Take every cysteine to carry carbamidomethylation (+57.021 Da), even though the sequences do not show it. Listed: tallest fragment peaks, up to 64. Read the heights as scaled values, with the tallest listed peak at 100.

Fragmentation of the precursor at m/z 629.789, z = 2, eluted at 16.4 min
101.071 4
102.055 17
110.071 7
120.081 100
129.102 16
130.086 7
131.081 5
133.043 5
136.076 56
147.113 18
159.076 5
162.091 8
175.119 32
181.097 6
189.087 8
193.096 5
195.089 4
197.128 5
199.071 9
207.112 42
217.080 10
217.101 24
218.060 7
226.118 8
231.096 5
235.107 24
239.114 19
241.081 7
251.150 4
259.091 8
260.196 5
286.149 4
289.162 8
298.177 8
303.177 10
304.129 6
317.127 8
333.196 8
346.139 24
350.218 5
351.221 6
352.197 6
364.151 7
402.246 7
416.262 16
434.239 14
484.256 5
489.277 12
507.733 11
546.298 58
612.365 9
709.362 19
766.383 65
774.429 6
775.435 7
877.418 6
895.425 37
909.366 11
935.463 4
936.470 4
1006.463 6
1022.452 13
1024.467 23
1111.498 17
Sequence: FSEEGYGSVQR (prob. 99%)
PTMs: none; Matched intensity: 66%; Cleavages seen: 10 of 10; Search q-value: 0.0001; Observed mass: 1257.563 Da
Explained peaks:
  175.119 y1
  303.177 y2
  402.246 y3
  489.277 y4
  546.298 y5
  709.362 y6
  766.383 y7
  895.425 y8
  1024.467 y9
  1111.498 y10
  235.107 b2
  364.151 b3
  286.149 y2-17
  877.418 y8-18
  1006.463 y9-18
  346.139 b3-18
  207.112 a2
  189.087 int SE-28
  199.071 int SE-18
  217.080 int SE
  231.096 int EE-28
  241.081 int EE-18
  259.091 int EE
  101.071 Q immonium
  102.055 E immonium
  120.081 F immonium
  136.076 Y immonium

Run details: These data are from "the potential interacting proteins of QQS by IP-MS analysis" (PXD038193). Source species: Arabidopsis thaliana. Experimental condition: material: anthers; time: flower stage 12-15; genotype: wild type; extract: anti-FLAG immunoprecipitation. Proteins were subjected to digestion with trypsin. Acquisition details: instrument LTQ, fragmentation HCD.